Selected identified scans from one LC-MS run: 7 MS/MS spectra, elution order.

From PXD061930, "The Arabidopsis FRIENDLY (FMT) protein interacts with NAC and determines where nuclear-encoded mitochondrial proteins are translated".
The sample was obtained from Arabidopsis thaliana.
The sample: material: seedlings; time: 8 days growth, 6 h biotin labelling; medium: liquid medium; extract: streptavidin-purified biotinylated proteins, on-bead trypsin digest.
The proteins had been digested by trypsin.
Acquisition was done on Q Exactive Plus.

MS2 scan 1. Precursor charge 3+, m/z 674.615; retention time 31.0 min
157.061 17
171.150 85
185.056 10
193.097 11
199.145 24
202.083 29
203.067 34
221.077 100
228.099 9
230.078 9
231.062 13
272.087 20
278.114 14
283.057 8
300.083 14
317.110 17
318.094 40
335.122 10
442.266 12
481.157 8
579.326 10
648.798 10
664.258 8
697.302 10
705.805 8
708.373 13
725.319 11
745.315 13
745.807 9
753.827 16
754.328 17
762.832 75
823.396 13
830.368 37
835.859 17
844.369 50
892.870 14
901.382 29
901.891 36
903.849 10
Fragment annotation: 171.150 = a2, 199.145 = b2, 202.083 = internal NS, 203.067 = y2-H2O, 221.077 = y2, 230.078 = internal DN, 231.062 = internal DD, 278.114 = internal YN, 317.110 = y3-H2O, 318.094 = y3-NH3, 335.122 = y3, 442.266 = b4, 481.157 = y4-NH3, 579.326 = b5, 697.302 = b12-NH3^2+, 705.805 = b12^2+, 708.373 = b6, 725.319 = b13-H2O^2+, 753.827 = b14-H2O^2+, 754.328 = b14-H2O^2+ M+1, 762.832 = b14^2+, 823.396 = b7, 835.859 = b15-NH3^2+, 844.369 = b15^2+, 892.870 = b16-NH3^2+, 901.382 = b16^2+, 901.891 = b16^2+ M+1
Candidate: VVKDHEDKDNDDGGYNSD
Estimated confidence: secure, 99%
PTMs: none
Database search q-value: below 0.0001
Precursor neutral mass: 2020.823 Da

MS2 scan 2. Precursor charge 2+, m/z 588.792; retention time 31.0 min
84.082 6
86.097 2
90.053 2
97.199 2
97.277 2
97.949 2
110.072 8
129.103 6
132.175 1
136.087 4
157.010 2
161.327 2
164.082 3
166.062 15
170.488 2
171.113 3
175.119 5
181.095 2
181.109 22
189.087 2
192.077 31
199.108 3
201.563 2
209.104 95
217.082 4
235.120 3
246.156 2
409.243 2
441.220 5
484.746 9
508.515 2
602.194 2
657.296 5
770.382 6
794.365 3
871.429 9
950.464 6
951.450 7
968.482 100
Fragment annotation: 86.097 = imm L/I, 110.072 = imm H, 171.113 = internal PT-CO, 175.119 = y1, 181.109 = a2, 189.087 = internal SE-CO, 199.108 = internal PT, 209.104 = b2, 217.082 = internal SE, 235.120 = internal HP, 441.220 = y3, 484.746 = y8^2+, 657.296 = y5, 770.382 = y6, 871.429 = y7, 950.464 = y8-H2O, 951.450 = y8-NH3, 968.482 = y8
Candidate: AHPTLSEHER
Estimated confidence: secure, 99%
PTMs: none
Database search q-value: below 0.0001
Precursor neutral mass: 1175.569 Da

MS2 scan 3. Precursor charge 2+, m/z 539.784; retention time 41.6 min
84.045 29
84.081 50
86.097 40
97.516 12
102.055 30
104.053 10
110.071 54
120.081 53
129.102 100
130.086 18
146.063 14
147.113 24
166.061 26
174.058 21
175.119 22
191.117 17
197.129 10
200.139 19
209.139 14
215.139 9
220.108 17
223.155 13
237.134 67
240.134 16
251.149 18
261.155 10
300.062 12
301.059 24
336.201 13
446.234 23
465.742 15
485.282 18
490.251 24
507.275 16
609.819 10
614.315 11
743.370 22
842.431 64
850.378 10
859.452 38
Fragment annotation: 84.045 = imm E-H2O, 102.055 = imm E, 110.071 = imm H, 175.119 = y1, 209.139 = a2, 237.134 = b2, 336.201 = b3, 485.282 = y5, 490.251 = y9^2+, 614.315 = y6, 743.370 = y7, 842.431 = y8
Candidate: VHVEEPGGVR
Estimated confidence: secure, 99%
PTMs: none
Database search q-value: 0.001
Precursor neutral mass: 1077.553 Da

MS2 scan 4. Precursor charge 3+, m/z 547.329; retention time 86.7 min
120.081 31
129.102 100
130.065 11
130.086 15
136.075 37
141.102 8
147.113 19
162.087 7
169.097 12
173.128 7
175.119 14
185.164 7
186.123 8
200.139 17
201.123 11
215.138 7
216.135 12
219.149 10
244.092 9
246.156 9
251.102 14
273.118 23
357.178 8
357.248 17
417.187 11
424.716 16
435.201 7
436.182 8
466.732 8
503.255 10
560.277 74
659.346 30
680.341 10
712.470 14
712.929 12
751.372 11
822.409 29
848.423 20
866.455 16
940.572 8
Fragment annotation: 129.102 = y1-H2O, 130.086 = y1-NH3, 147.113 = y1, 216.135 = b2, 357.248 = y3, 712.470 = y7, 712.929 = y13^2+, 940.572 = y9
Candidate: SKNELKVEGLGKPLK
Estimated confidence: probable, 90%
PTMs: none
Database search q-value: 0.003
Precursor neutral mass: 1638.965 Da

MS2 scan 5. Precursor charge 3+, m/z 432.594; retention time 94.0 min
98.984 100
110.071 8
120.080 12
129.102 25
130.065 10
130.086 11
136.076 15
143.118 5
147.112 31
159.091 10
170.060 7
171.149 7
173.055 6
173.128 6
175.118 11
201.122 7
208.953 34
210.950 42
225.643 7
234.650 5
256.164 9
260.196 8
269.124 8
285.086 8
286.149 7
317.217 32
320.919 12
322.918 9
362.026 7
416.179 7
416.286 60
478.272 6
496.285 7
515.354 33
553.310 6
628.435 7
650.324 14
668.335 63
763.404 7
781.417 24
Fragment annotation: 129.102 = y1-H2O, 130.086 = y1-NH3, 147.112 = y1, 173.055 = internal GD, 256.164 = internal VVG, 260.196 = y2, 269.124 = b2-NH3, 286.149 = b2, 317.217 = y3, 416.286 = y4, 478.272 = b4-H2O, 496.285 = b4, 515.354 = y5, 553.310 = b5, 628.435 = y6, 650.324 = b6-H2O, 668.335 = b6, 763.404 = b7-H2O, 781.417 = b7
Candidate: ERPIGDLVVGLK
Estimated confidence: secure, 99%
PTMs: none
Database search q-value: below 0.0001
Precursor neutral mass: 1294.760 Da

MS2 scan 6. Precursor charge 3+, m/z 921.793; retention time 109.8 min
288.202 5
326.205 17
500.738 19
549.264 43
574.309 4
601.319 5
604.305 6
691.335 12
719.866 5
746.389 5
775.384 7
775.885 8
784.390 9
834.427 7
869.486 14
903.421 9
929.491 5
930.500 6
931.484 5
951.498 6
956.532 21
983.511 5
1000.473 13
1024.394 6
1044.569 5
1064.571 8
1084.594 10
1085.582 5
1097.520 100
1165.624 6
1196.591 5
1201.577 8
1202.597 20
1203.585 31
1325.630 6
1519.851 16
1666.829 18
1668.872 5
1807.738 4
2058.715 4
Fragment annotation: 500.738 = y10^2+, 549.264 = y11^2+, 574.309 = b11-H2O^2+, 604.305 = y6, 691.335 = y7, 719.866 = b13^2+, 775.384 = b14-H2O^2+, 775.885 = b14-NH3^2+, 784.390 = b14^2+, 903.421 = y9, 1000.473 = y10, 1064.571 = b10, 1097.520 = y11, 1165.624 = b11, 1196.591 = y12, 1325.630 = y13, 1666.829 = b15
Candidate: KPHTSTADLLTWSEVPPPDSPSSASR
Estimated confidence: probable, 90%
PTMs: none
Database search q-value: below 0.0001
Precursor neutral mass: 2762.357 Da

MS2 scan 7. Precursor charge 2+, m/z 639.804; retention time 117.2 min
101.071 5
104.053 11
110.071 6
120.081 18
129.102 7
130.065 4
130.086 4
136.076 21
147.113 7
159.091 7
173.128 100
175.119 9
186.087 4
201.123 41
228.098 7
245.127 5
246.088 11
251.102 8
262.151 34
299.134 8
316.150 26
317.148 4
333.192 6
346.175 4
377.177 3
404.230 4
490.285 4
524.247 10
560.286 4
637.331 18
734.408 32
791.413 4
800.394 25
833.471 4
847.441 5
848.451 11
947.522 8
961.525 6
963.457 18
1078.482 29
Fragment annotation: 120.081 = imm F, 136.076 = imm Y, 173.128 = a2, 175.119 = y1, 201.123 = b2, 245.127 = y2-NH3, 262.151 = y2, 316.150 = b3, 377.177 = y3, 524.247 = y4, 637.331 = y5, 800.394 = y6, 963.457 = y7, 1078.482 = y8
Candidate: SLDYYLFDSR
Estimated confidence: secure, 99%
PTMs: none
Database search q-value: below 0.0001
Precursor neutral mass: 1277.593 Da
Another precursor seems to contribute: SLMNVPFTLEK/2 at m/z 639.84, with 147.113 = y1, 490.285 = y4, 734.408 = y6, 833.471 = y7, 947.522 = y8